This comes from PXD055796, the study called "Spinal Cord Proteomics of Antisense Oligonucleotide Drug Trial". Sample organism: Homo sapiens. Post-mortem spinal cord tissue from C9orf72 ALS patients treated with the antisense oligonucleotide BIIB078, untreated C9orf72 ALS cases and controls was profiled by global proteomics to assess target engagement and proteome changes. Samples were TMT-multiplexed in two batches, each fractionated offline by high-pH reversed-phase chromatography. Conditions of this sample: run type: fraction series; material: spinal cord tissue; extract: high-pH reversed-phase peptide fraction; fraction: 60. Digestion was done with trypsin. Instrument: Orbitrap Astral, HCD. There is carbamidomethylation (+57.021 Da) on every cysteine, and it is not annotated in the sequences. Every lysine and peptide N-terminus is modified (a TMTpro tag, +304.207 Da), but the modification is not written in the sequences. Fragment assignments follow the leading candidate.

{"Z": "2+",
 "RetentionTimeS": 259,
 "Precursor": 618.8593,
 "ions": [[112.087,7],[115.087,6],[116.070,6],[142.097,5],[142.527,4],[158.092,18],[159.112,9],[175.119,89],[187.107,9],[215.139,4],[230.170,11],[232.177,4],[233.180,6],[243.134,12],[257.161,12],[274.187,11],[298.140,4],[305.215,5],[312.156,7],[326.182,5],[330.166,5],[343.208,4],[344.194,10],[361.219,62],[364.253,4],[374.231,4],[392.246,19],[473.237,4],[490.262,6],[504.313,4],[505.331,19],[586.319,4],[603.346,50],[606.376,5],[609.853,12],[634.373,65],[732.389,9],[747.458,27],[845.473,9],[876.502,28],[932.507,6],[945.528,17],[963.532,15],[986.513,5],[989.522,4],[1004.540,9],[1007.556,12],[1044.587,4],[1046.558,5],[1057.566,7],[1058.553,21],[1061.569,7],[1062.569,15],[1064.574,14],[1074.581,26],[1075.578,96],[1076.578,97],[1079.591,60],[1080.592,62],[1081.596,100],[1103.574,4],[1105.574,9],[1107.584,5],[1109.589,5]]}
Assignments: 175.12 (y1); 634.37 (b3); 361.22 (y3); 603.35 (y5); 876.50 (b5); 747.46 (b4); 392.25 (b1); 505.33 (b2); 158.09 (y1-NH3); 945.53 (b6-H2O); 963.53 (b6); 257.16 (y2-NH3); 243.13 (int. IE); 609.85 (precursor-H2O²⁺); 274.19 (y2); 344.19 (y3-NH3); 845.47 (y7); 159.11 (int. SV-CO); 732.39 (y6); 187.11 (int. SV); 312.16 (int. LES-H2O); 112.09 (imm(R-NH3)); 490.26 (y4); 305.22 (intact tag); 330.17 (int. LES); 606.38 (a3); 473.24 (y4-NH3); 586.32 (y5-NH3); 1044.59 (b7-H2O); 215.14 (int. IE-CO); 343.21 (y3-H2O); 364.25 (a1)
Match: SIELESVR (almost certain)
Mods: only the fixed ones
Theoretical neutral mass: 1235.7046 Da
Precursor error: -0.5 ppm
Share of listed intensity explained: 47%
Backbone bonds with an ion: 7 of 7
Order not shown by the fragments: none